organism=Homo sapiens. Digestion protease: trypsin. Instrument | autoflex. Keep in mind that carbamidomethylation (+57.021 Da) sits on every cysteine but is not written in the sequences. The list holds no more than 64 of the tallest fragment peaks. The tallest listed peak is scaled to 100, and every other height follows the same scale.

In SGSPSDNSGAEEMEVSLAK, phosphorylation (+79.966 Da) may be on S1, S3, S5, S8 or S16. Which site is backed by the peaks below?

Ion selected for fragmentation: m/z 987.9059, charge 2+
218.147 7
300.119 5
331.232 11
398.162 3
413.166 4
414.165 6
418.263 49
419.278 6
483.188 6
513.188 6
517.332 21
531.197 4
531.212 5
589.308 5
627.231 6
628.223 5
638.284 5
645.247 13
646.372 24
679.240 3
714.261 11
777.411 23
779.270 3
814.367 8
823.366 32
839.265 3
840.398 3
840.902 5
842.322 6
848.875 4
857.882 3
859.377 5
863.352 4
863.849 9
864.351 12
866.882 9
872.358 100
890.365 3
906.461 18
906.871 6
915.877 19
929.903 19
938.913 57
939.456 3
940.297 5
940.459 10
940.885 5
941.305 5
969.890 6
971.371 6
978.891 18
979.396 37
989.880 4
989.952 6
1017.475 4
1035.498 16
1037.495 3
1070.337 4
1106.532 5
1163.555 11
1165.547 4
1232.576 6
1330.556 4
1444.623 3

site: S8 | peptide: SGSPSDNS[Phospho]GAEEMEVSLAK. The ions b6+ at 531.197, b7+ at 645.247 and y12+ at 1330.556 fit S8 and not S5. Supporting ion data: b6+ at 531.197, b7+ at 645.247 and y16++ at 872.358. Fit: S8, not S3. What is seen for b7+ at 645.247, y16++ at 872.358 and y17++ at 915.877 fits S8 and does not fit S1.

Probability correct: 99%
Fragment assignments: 218.147 y2+ | 300.119 int. PSD | 331.232 y3+ | 398.162 b5-H2O+ | 418.263 y4+ | 513.188 b6-H2O+ | 517.332 y5+ | 531.197 b6+ | 627.231 b7-H2O+ | 628.223 b7-NH3+ | 645.247 b7+ | 646.372 y6+ | 714.261 b8-H3PO4+ | 777.411 y7+ | 823.366 y16-H3PO4++ | 842.322 b10-H3PO4+ | 863.352 y16-H2O++ | 863.849 y16-NH3++ | 864.351 y16-NH3++ isotope | 866.882 y17-H3PO4++ | 872.358 y16++ | 906.461 y8+ | 906.871 y17-H2O++ | 915.877 y17++ | 938.913 precursor-H3PO4++ | 940.297 b10+ | 941.305 b10+ isotope | 971.371 b11-H3PO4+ | 978.891 precursor-H2O++ | 979.396 precursor-NH3++ | 1017.475 y9-H2O+ | 1035.498 y9+ | 1106.532 y10+ | 1163.555 y11+ | 1232.576 y12-H3PO4+ | 1330.556 y12+